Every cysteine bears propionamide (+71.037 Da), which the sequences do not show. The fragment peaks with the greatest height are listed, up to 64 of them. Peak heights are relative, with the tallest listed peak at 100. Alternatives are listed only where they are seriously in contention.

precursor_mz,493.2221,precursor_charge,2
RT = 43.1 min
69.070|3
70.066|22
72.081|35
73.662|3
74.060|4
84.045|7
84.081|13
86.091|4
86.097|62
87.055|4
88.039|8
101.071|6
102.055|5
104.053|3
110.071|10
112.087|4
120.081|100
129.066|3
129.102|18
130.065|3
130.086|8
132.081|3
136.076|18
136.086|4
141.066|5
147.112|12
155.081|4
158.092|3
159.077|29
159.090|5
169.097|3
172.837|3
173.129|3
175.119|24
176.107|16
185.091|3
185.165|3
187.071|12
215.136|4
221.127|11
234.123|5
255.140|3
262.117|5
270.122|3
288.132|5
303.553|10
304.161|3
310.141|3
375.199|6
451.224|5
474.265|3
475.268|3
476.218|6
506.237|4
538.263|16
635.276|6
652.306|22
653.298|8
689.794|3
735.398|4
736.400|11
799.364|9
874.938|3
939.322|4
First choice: DAFNSFER (99%)
Mods: none; Elemental formula: C43H60N12O15; Calculated mass: 984.4301 Da; Error: -0.5 ppm; Explained intensity: 40%; Bonds covered: 6 of 7; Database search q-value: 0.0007; Protein match: Tetratricopeptide repeat domain 39C (TTC39C, A0AAA9S2M3); Species: Bos taurus; Precursor neutral mass: 984.430 Da; Residues whose order the peaks leave open: D1-A2
Fragment assignments:
ion	m/z
imm. E-18	84.045
imm. N	87.055
a1	88.039
imm. E	102.055
imm. R-17	112.087
imm. F	120.081
y1-17	158.092
a2	159.077
y1	175.119
b2	187.071
y2	304.161
y3	451.224
y4	538.263
y5-17	635.276
y5	652.306
y6	799.364

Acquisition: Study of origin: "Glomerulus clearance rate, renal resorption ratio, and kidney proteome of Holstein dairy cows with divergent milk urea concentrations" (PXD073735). The material is from Bos taurus. Recorded for this sample: strain: German Holstein; material: kidney cortex and medulla; medium: total mixed ration, 15% crude protein. The enzyme used for digestion was trypsin. Instrument | Q Exactive HF.